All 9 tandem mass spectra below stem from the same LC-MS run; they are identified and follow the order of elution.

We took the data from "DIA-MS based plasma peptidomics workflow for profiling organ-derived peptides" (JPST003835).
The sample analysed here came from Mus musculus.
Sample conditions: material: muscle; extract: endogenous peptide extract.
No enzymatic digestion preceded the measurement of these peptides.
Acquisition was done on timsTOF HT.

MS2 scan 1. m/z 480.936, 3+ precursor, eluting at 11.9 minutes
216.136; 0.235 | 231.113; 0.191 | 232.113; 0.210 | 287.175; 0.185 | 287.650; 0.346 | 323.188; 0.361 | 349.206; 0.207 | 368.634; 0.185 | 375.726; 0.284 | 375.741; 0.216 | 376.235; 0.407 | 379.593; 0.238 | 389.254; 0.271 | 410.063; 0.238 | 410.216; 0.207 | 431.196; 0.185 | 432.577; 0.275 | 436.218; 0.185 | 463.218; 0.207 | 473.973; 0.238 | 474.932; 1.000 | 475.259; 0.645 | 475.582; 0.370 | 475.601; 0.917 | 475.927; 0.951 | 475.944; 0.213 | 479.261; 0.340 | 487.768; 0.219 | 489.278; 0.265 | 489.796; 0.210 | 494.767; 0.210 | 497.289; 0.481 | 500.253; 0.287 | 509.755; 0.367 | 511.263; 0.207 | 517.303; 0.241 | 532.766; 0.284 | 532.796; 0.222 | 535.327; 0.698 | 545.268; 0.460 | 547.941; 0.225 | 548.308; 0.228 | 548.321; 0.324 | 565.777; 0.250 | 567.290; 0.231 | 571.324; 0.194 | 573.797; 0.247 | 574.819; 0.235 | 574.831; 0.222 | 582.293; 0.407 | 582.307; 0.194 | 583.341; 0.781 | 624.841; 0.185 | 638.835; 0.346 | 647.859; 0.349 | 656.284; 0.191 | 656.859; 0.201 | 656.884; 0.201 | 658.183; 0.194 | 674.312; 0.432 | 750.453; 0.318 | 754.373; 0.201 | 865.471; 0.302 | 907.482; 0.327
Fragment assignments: {"parent-H2O(3+)": 474.932, "y10(2+)": 583.341, "y4": 535.327, "parent-NH3(3+)": 475.259, "y8(2+)": 497.289, "b6-NH3": 674.312, "b10-H2O(2+)": 582.293, "y11-H2O(2+)": 647.859, "b11-H2O(2+)": 638.835, "y6": 750.453, "y7": 865.471, "y6(2+)": 375.726, "y3-H2O": 389.254, "y10-NH3(2+)": 574.819, "y11(2+)": 656.859, "b4-NH3": 431.196}
Likeliest peptide: QFATKDSKQFLK
How sure: 0.99
Alternatives: -
Formula: C66H105N17O19; Cleavages seen: 6 of 11; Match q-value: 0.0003; Species: Mus musculus; Precursor neutral mass: 1439.786 Da

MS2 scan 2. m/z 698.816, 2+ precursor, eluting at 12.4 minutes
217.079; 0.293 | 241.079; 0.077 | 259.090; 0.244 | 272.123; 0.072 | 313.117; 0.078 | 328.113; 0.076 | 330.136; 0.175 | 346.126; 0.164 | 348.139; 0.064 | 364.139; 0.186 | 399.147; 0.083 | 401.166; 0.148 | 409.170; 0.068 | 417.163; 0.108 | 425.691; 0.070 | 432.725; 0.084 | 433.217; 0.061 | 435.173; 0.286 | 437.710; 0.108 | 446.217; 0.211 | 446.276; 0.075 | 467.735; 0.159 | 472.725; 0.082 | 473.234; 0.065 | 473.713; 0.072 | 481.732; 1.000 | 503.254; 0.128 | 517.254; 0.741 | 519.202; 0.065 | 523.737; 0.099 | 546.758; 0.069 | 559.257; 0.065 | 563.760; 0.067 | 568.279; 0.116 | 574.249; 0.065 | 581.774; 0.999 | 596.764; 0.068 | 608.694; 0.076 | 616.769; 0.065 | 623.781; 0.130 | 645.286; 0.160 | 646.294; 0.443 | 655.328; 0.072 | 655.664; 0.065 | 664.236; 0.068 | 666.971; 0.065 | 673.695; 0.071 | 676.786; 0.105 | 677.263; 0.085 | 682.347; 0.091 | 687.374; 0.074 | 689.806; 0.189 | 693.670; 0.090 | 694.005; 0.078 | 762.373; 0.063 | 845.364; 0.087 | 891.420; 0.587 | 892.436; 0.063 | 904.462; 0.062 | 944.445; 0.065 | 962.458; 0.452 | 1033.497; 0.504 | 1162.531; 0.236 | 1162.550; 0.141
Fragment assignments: {"b10(2+)": 481.732, "b12(2+)": 581.774, "b11(2+)": 517.254, "b9": 891.420, "b11": 1033.497, "b10": 962.458, "b13(2+)": 646.294, "y2-H2O": 217.079, "y4": 435.173, "b12": 1162.531, "b9(2+)": 446.217, "parent-H2O(2+)": 689.806, "y3": 364.139, "y3-H2O": 346.126, "int EAAE": 401.166, "y4-H2O": 417.163, "b10-H2O(2+)": 472.725, "b4": 446.276, "int EAA": 272.123, "y12(2+)": 596.764, "y13-NH3(2+)": 616.769, "b10-H2O": 944.445, "b8": 762.373}
Likeliest peptide: FGIKGGSDEAAEES
How sure: 0.99
Alternatives: -
Formula: C58H89N15O25; Cleavages seen: 8 of 13; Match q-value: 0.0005; Precursor neutral mass: 1395.617 Da

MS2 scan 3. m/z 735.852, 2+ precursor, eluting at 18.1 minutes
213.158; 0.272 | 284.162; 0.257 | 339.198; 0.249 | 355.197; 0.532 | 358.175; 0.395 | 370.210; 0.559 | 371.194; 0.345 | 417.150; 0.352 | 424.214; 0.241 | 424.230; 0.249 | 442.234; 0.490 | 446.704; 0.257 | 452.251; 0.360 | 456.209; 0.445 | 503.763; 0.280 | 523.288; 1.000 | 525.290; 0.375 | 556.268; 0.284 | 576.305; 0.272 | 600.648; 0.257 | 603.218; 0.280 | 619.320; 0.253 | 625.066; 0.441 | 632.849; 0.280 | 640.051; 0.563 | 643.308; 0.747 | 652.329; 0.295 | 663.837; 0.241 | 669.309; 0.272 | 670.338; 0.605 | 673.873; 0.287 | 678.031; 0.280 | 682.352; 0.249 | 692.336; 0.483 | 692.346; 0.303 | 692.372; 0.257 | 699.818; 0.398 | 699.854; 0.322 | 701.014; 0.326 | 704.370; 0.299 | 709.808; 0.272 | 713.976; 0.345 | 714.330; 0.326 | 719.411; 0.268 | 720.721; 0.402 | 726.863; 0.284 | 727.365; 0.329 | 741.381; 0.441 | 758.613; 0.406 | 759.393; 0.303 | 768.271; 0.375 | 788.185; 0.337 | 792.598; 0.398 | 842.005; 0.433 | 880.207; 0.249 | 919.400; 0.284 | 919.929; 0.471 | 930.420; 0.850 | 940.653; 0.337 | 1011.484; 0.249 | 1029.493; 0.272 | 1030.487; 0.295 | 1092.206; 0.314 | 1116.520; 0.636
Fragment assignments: {"b6-H2O": 523.288, "y9": 930.420, "y6": 643.308, "y11": 1116.520, "b7": 670.338, "y3": 370.210, "b4": 355.197, "b5": 442.234, "y14(2+)": 692.336, "parent-H2O(2+)+i": 727.365, "y7": 714.330, "b7-H2O": 652.329, "y5": 556.268, "parent-H2O(2+)": 726.863, "y10": 1029.493, "b3": 284.162, "y10-H2O": 1011.484, "b5-H2O": 424.214}
Likeliest peptide: SPVASVESASGETLH
How sure: 0.90
Alternatives: -
Formula: C61H99N17O25; Cleavages seen: 10 of 14; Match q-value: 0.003; Species: Mus musculus; Precursor neutral mass: 1469.689 Da

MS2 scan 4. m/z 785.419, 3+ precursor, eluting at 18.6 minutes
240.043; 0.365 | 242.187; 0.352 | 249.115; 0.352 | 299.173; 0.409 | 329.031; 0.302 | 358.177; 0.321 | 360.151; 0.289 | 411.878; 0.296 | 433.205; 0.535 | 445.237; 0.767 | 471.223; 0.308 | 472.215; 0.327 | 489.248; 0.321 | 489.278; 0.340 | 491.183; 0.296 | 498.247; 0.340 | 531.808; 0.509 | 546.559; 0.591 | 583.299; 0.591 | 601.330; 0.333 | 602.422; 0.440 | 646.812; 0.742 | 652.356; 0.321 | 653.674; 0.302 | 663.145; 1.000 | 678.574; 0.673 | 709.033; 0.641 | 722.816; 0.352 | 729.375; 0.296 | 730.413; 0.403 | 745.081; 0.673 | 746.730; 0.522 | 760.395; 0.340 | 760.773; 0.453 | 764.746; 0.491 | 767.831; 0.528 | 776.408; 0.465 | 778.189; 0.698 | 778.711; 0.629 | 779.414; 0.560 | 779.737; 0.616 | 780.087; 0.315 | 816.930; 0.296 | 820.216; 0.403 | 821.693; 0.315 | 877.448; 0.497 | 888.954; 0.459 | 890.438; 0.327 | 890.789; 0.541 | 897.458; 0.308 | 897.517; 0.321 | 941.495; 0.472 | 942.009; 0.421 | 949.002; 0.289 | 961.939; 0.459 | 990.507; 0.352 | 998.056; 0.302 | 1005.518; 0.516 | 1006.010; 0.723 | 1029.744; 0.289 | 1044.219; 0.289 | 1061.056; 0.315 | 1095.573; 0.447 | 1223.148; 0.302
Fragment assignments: {"b14(2+)": 646.812, "parent-NH3(3+)": 779.737, "parent-H2O(3+)": 779.414, "y10(2+)": 531.808, "y18(2+)": 877.448, "y19(2+)": 941.495, "y7-H2O": 730.413, "b16(2+)": 760.395, "b6": 601.330, "b22(2+)": 1061.056, "y20(2+)": 998.056, "b4": 360.151}
Likeliest peptide: SSGQLKSGGSAFGQVKSSVSQIKS
How sure: 0.90
Alternatives: -
Formula: C99H168N30O36; Cleavages seen: 6 of 23; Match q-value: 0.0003; Precursor neutral mass: 2353.235 Da

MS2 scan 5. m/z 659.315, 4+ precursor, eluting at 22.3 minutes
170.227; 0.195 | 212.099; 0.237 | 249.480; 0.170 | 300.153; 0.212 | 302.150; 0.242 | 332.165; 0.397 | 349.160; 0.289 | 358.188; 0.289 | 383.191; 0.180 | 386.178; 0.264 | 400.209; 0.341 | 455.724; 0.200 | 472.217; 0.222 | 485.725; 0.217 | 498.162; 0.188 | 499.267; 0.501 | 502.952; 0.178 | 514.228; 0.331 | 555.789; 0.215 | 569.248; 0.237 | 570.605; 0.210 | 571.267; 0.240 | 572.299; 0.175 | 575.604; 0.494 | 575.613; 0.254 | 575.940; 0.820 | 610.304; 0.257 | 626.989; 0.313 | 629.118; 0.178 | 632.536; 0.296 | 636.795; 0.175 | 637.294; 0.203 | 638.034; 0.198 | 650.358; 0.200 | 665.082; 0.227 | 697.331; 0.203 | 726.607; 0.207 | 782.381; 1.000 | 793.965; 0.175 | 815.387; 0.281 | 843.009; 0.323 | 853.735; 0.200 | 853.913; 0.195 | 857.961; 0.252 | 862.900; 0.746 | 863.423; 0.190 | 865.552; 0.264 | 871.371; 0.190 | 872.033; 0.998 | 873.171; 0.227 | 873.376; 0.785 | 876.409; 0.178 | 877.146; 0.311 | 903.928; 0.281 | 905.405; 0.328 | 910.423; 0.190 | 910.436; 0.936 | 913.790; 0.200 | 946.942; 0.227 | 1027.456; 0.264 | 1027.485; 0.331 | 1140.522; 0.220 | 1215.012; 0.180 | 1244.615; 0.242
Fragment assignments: {"b7": 782.381, "b8": 910.436, "y16(3+)+i": 575.940, "y16(2+)": 862.900, "b4": 499.267, "y16(3+)": 575.604, "y9(2+)": 514.228, "int NRD": 386.178, "y9": 1027.456, "y4": 610.304, "y18-NH3(2+)": 946.942, "y10": 1140.522, "y8(2+)": 485.725, "int GEL": 300.153, "y18(3+)": 637.294, "y5": 697.331, "b8(2+)": 455.724, "y16-H2O(2+)": 853.913}
Likeliest peptide: LNRDPEGQPGGELMLGGTDSKYYH
How sure: 0.90
Alternatives: -
Formula: C113H172N32O39S; Cleavages seen: 9 of 23; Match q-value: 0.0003; Precursor neutral mass: 2633.231 Da

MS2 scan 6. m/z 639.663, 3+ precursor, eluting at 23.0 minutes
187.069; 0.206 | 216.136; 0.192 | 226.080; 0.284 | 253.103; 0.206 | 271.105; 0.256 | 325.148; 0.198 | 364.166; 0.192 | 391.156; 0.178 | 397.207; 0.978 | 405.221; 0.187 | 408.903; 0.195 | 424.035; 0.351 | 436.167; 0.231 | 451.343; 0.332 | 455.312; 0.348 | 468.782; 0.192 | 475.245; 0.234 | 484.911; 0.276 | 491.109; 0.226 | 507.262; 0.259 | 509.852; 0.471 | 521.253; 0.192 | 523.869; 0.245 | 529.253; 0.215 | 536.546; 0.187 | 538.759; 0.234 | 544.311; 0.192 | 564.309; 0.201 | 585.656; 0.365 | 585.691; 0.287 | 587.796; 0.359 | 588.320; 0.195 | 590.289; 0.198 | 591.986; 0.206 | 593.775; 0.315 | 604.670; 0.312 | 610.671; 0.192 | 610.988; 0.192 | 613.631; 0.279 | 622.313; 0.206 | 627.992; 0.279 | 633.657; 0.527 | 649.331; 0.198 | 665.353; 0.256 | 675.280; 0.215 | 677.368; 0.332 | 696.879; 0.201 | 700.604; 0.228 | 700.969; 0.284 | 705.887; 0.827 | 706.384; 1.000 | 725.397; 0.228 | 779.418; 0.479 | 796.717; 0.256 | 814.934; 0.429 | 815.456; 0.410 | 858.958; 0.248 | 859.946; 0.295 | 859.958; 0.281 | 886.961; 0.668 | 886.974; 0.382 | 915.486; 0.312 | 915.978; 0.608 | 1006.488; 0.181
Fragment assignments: {"y13(2+)+i": 706.384, "y3": 397.207, "y13(2+)": 705.887, "y17(2+)": 886.961, "parent-H2O(3+)": 633.657, "y14(2+)": 779.418, "y15(2+)": 814.934, "b13-H2O(2+)": 587.796, "y12(2+)": 677.368, "y18(2+)": 915.486, "b18-NH3(2+)": 859.946, "b4-H2O": 271.105, "b12-NH3(2+)": 538.759, "y6": 725.397, "b8-NH3": 675.280, "y13-H2O(2+)": 696.879, "b11": 1006.488}
Likeliest peptide: SGGSAFGQVKSSVSQIKSY
How sure: 0.99
Alternatives: -
Formula: C83H133N23O29; Cleavages seen: 9 of 18; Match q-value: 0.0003; Precursor neutral mass: 1915.967 Da

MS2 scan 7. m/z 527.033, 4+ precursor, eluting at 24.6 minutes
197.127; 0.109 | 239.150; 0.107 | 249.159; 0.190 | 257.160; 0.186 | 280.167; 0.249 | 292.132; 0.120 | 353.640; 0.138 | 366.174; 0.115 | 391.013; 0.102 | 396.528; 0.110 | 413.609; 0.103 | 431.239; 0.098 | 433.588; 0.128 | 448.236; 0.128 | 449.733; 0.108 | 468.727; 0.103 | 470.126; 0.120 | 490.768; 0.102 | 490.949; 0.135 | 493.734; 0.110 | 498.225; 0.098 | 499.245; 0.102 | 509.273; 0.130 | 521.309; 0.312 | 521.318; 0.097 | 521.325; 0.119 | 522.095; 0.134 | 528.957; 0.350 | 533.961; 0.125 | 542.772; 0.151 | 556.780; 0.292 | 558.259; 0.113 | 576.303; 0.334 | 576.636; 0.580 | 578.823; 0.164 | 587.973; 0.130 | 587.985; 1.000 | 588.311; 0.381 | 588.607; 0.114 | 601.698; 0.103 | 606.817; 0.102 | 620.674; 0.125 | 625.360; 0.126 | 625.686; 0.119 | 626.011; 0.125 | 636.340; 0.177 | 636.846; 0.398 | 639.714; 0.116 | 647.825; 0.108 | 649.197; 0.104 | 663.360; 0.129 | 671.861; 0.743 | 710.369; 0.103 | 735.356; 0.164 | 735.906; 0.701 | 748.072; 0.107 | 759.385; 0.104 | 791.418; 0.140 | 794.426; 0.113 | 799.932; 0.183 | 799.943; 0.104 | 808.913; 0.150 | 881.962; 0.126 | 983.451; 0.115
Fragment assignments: {"y15(3+)": 587.985, "y12(2+)": 671.861, "y13(2+)": 735.906, "y14(2+)": 799.932, "y11(2+)": 636.340, "y10(2+)": 578.823, "y14-NH3(2+)": 791.418, "y13(3+)": 490.949, "y12(3+)": 448.236, "y16(3+)": 625.686, "y9(2+)": 521.318}
Likeliest peptide: ETLYQKADDGRPFPQVIK
How sure: 0.90
Alternatives: -
Formula: C95H149N25O29; Cleavages seen: 8 of 17; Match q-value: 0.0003; Species: Mus musculus; Precursor neutral mass: 2104.103 Da

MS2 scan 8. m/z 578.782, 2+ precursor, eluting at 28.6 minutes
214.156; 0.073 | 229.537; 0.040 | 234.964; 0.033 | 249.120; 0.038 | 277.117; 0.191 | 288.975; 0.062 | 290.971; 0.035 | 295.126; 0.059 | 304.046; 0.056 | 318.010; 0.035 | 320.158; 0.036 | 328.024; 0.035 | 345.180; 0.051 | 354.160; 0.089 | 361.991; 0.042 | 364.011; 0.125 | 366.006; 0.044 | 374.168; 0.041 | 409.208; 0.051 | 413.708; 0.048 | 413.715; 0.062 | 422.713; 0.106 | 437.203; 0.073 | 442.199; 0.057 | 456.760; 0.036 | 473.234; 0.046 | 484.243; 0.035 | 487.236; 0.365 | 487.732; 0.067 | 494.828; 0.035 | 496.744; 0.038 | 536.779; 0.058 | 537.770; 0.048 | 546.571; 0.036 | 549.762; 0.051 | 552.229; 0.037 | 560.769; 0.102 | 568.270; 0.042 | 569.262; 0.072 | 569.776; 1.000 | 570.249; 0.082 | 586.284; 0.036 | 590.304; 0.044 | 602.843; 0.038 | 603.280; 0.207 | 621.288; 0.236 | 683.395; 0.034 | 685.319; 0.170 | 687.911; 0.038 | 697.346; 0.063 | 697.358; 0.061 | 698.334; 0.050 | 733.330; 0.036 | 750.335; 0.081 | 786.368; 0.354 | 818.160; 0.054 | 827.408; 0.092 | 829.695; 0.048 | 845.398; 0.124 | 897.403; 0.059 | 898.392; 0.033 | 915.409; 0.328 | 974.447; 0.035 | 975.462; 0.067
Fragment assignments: {"parent-H2O(2+)": 569.776, "b8-H2O(2+)": 487.236, "y6": 786.368, "y7": 915.409, "y2-H2O": 277.117, "y5": 685.319, "b7-NH3": 845.398, "b7-H2O(2+)": 422.713, "a2": 214.156, "b5-H2O": 569.262, "b8-NH3(2+)": 487.732, "b6-H2O": 697.346, "y7-H2O": 897.403, "y2": 295.126, "y3": 442.199, "int TDK": 345.180, "b6-NH3": 698.334, "b8-NH3": 974.447}
Likeliest peptide: QLETDKFEF
How sure: 0.99
Alternatives: -
Formula: C53H77N11O18; Cleavages seen: 5 of 8; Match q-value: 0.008; Species: Mus musculus; Precursor neutral mass: 1155.549 Da

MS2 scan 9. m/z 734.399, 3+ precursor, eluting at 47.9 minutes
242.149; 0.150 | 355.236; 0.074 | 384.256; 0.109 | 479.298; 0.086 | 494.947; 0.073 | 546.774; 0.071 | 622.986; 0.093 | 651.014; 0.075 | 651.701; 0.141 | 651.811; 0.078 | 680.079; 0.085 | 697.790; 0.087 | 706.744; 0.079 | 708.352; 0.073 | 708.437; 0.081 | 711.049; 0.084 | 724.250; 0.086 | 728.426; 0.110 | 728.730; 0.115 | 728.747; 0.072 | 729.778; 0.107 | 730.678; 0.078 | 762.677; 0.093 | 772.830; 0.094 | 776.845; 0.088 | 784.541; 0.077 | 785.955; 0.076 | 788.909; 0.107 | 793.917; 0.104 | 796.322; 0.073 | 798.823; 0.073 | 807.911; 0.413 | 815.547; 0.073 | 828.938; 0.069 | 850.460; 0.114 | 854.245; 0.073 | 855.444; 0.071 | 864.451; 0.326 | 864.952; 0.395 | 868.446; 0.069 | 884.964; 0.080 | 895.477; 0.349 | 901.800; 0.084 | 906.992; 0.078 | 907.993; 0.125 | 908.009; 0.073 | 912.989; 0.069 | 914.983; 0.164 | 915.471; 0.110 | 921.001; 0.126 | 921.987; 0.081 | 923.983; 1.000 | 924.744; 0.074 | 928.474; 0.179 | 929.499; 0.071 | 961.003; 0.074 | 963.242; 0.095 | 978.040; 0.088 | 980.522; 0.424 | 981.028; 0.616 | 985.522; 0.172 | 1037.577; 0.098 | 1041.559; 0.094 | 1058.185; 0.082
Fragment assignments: {"y16(2+)": 923.983, "y17(2+)+i": 981.028, "y17(2+)": 980.522, "b16(2+)+i": 864.952, "y15(2+)": 895.477, "b16(2+)": 864.451, "b17(2+)": 928.474, "y16-H2O(2+)": 914.983, "b3": 242.149, "parent-NH3(3+)": 728.730, "y16-NH3(2+)": 915.471, "b19(2+)": 1041.559, "b4": 355.236, "b13(2+)": 708.352, "b16-H2O(2+)": 855.444, "b15(2+)": 828.938}
Likeliest peptide: AGLLGTLEEMRDEKLAQLIT
How sure: 0.90
Alternatives: -
Formula: C95H165N25O32S; Cleavages seen: 8 of 19; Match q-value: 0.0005; Species: Mus musculus; Precursor neutral mass: 2200.175 Da